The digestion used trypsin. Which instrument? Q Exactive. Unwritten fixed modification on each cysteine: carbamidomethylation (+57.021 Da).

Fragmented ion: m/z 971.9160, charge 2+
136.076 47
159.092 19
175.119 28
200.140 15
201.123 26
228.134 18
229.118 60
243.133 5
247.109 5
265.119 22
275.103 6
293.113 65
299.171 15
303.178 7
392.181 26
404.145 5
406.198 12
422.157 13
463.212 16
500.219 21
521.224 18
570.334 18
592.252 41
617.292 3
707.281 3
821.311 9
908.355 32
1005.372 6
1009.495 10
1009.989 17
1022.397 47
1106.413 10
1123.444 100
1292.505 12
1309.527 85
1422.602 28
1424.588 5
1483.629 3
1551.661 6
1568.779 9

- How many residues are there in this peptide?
  The peptide has 16 residues.

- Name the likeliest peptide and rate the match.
  1. VEYELWTNSNDECGAR (very high, 99%)

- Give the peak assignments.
  175.119	y1
303.178	y3
463.212	y4
592.252	y5
707.281	y6
908.355	y8
1022.397	y9
1123.444	y10
1309.527	y11
1422.602	y12
1551.661	y13
229.118	b2
392.181	b3
521.224	b4
1005.372	y9-17
1106.413	y10-17
1292.505	y11-17
201.123	a2
243.133	internal EL
265.119	internal EY-28
275.103	internal EY-18
293.113	internal EY
404.145	internal EYE-18
406.198	internal YEL
422.157	internal EYE
136.076	imm. Y
159.092	imm. W

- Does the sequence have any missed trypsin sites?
  Missed cleavages: none.

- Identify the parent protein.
  Vacuolar-sorting receptor 7 (VSR7, Q8L7E3), residues 189 to 204 (not unique: other genes encoding it, 4).

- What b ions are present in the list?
  b2, b3 and b4.